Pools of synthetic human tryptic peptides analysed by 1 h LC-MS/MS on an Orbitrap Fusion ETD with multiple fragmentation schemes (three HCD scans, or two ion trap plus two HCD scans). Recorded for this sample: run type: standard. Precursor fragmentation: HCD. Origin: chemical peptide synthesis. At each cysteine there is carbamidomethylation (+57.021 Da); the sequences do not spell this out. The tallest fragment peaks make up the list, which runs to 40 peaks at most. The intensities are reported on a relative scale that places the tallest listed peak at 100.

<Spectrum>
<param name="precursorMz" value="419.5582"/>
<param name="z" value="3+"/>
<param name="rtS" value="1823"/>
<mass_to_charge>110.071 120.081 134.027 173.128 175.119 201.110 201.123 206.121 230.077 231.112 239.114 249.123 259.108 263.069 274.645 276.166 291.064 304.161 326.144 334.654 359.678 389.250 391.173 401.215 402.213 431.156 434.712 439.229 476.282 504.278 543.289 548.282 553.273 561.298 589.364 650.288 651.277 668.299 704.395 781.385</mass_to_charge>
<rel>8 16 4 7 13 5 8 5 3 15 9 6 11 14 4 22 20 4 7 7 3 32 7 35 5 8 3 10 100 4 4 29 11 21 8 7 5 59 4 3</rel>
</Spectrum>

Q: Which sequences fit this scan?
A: {"HTSLNDLSLTR": "99%"}

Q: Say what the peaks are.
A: 175.119 (y1), 276.166 (y2), 389.250 (y3), 476.282 (y4), 589.364 (y5), 704.395 (y6), 239.114 (b2), 326.144 (b3), 439.229 (b4), 553.273 (b5), 668.299 (b6), 334.654 (b6++), 781.385 (b7), 434.712 (b8++), 650.288 (b6-H2O), 651.277 (b6-NH3), 173.128 (SL-CO internal), 201.123 (SL internal), 230.077 (ND internal), 110.071 (imm(H))